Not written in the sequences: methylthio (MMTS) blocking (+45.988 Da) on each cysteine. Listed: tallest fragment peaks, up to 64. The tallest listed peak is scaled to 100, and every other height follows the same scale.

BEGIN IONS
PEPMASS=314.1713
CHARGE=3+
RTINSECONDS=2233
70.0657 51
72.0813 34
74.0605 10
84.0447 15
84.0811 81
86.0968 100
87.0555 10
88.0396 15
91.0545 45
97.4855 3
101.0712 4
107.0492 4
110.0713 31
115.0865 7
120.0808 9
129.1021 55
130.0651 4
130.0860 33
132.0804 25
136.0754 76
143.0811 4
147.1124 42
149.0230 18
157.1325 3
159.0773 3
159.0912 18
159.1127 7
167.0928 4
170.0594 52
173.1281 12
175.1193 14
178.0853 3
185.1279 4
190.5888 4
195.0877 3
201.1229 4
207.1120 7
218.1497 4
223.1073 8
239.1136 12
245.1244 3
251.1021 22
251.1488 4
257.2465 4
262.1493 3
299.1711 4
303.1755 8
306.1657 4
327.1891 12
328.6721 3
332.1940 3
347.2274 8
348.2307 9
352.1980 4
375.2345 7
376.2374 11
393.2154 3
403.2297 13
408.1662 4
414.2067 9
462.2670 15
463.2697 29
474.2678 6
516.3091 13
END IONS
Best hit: WTHLANAK (firm)
PTMs: none
Formula: C43H65N13O11
Calculated monoisotopic mass: 939.4926 Da
Mass error: -0.6 ppm
Share of listed intensity explained: 42%
Source protein: Uncharacterized protein YGR111W (YGR111W, P53265)
Location: 23-30
Protein's organism: Saccharomyces cerevisiae
Measured neutral mass: 939.492 Da
Assignments: 147.1124 y(1); 74.0605 y(1) 2+; 218.1497 y(2); 332.1940 y(3); 403.2297 y(4); 516.3091 y(5); 327.1891 y(6) 2+; 129.1021 y(1)-H2O; 130.0860 y(1)-NH3; 201.1229 y(2)-NH3; 299.1711 int LAN; 352.1980 int THL; 84.0811 Imm-K-NH3; 86.0968 Imm-L/I; 87.0555 Imm-N; 110.0713 Imm-H; 159.0912 Imm-W

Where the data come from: Sample source (organism): Saccharomyces cerevisiae. Experimental condition: material: whole cell lysate, affinity pulldown eluate; medium: YPD; time: mid-exponential phase. Proteolysis was carried out with trypsin. Instrument of acquisition: Q Exactive.